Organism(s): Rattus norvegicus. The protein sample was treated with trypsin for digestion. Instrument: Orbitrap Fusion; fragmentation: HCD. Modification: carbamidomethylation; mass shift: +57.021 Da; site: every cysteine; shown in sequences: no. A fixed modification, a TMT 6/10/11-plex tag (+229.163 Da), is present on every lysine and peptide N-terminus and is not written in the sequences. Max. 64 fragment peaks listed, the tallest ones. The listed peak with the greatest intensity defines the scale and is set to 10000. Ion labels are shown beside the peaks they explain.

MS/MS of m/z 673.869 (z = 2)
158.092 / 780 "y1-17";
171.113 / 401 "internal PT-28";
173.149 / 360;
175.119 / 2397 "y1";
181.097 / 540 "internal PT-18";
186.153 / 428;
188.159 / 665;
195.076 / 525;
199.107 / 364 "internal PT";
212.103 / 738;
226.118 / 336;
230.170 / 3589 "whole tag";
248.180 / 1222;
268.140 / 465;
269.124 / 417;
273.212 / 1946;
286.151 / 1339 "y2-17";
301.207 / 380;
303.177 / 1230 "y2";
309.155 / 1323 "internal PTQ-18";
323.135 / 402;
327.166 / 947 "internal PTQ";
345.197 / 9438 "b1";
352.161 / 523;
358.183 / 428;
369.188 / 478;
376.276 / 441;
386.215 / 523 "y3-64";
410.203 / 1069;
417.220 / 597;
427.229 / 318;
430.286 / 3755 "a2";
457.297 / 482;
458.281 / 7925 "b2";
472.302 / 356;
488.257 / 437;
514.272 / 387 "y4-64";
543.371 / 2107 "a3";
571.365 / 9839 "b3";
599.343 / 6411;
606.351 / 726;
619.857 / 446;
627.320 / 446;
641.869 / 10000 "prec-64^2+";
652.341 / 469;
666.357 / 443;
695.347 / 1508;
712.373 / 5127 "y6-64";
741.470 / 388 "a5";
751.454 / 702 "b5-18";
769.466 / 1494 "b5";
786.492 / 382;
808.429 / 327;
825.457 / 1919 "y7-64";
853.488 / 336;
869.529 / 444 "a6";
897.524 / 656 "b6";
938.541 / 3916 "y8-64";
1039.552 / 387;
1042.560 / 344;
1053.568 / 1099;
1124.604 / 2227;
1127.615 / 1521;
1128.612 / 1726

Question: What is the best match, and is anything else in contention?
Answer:
  DIIPTQM[+15.9949]QR (0.99)

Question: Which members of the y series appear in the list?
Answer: y1 and y2.

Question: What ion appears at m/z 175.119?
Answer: At m/z 175.119 the ion is y1, which denotes the last residue (R), charge 1+.